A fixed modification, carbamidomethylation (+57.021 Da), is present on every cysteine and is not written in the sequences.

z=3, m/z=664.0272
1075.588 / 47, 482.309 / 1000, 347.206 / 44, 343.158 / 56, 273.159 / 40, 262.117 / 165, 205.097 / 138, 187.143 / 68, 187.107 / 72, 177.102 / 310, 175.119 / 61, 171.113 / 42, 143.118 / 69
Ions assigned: y1 at 175.119 | y4 at 482.309 | b2 at 205.097 | b3 at 262.117 | a2 at 177.102 | internal GL-CO at 143.118 | internal GL at 171.113
First choice: GFGLVAAEAVYTLTDPPIR, fairly high
Modifications: none; Chemical formula: C92H144N22O27; Precursor mass error: +1.3 ppm; Share of listed intensity explained: 84%; Observed mass: 1989.060 Da

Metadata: Species: Microbacterium sp. Conditions of this sample: strain: HG3. enzyme=trypsin. The instrument was Q Exactive HF.